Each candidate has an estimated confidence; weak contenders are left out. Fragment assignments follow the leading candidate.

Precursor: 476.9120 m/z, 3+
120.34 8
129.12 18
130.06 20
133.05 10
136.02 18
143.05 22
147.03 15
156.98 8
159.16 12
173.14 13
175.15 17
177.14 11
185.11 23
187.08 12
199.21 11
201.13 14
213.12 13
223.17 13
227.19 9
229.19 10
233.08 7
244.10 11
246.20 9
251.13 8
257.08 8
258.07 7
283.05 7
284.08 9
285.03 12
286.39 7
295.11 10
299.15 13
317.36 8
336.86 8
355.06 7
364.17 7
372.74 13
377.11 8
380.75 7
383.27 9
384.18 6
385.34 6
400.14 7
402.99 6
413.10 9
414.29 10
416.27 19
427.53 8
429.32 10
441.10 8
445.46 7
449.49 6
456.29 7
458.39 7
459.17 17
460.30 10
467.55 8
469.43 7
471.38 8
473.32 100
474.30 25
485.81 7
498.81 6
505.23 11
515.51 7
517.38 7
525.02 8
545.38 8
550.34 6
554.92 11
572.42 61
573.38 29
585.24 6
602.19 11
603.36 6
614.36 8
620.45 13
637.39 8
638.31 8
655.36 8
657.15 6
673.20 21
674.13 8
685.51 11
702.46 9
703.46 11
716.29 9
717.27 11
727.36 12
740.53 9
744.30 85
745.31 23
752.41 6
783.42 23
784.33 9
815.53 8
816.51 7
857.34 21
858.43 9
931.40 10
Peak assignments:
y1 +R	175.15
y2 +A	246.20
y4 +GI	416.27
y5 +G	473.32
y6 +V	572.42
y7 +I	685.51
y9^2 +AA	414.29
b2^2 +HF	143.05
b4^2 +SD	244.10
b5 +D	602.19
b6 +A	673.20
b7 +A	744.30
b7^2	372.74
b8 +I	857.34
b8^2	429.32
y2-NH3	229.19
y5-NH3	456.29
a2	257.08
a4	459.17
y5 13C	474.30
y6 13C	573.38
b6 13C	674.13
b7 13C	745.31
b8 13C	858.43
Likeliest peptide: HFSDDAAIVGGIAR
How sure: near certain, 99%
Molecular formula: C62H97N19O20; Monoisotopic mass: 1427.7157 Da; Error: -1.1 ppm; Explained intensity: 43%; Backbone bonds with an ion: 10 of 13; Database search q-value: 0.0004

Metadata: For digestion, trypsin was used. Spectra were acquired by HCD fragmentation; the instrument was Orbitrap Fusion. The fragment scans are low resolution (about ±0.5 m/z).